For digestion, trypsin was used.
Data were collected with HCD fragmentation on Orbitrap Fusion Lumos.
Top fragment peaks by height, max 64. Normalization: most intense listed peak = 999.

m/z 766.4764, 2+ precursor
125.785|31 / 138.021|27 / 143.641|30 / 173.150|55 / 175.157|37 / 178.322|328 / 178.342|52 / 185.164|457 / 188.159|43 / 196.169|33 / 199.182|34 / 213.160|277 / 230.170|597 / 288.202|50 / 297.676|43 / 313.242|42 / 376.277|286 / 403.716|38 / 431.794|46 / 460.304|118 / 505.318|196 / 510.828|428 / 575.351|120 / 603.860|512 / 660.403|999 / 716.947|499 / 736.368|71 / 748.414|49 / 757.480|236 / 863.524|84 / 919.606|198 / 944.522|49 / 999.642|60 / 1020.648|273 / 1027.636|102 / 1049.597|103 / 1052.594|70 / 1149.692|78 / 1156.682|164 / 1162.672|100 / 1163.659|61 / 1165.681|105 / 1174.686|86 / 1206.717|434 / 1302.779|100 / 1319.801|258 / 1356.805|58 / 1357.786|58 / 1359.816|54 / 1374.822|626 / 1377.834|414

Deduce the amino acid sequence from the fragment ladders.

Precursor m/z = 766.4764, charge = 2+, neutral mass = 1530.938 Da.

y series read C-terminus first; origin at water plus a proton (19.018):
y1 376.277: +357.259 = K(+229.16)
y2 505.318: +129.041 = E
y4 919.606: +414.288 = possibly G + K(+229.16)
y5 1020.648: +101.042 = T
y6 1149.692: +129.044 = E
y7 1206.717: +57.025 = G
y8 1319.801: +113.084 = L/I
The gap from the last y ion to the whole peptide (MH+) is 212.14, which corresponds to possibly L/I + V

b series | from N-terminus | start H+ (1.007):
b2 213.160: +212.153 = possibly L/I + V
b? 1027.636: +814.476 = a gap, left open
b? 1156.682: +129.046 = E
From: last b ion; to: whole peptide (MH+ - H2O); difference: 357.25 = K(+229.16)

That gives <gap 212.153>LGET<gap 414.288>EK(tmt); these steps do not settle the rest. Leu and Ile weigh the same, so both are written L.

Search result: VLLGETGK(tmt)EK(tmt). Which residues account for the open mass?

- VL: calculated 212.152, observed 212.153
- GK(tmt): calculated 414.279, observed 414.288
The whole peptide comes to 1530.939 Da, against 1530.938 measured.

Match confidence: 0.99
Annotated peaks:
- y1+ +K(tmt), 376.277
- y2+ +E, 505.318
- y4+ +GK(tmt), 919.606
- y5+ +T, 1020.648
- y5++, 510.828
- y6+ +E, 1149.692
- y6++, 575.351
- y7+ +G, 1206.717
- y7++, 603.860
- y8+ +L, 1319.801
- y8++, 660.403
- y9++ +L, 716.947
- b2+ +VL, 213.160
- b8+, 1027.636
- b9+ +E, 1156.682
- y8-NH3+, 1302.779
- a2+, 185.164
- a8+, 999.642
- precursor-H2O++, 757.480
- tag ion, 230.170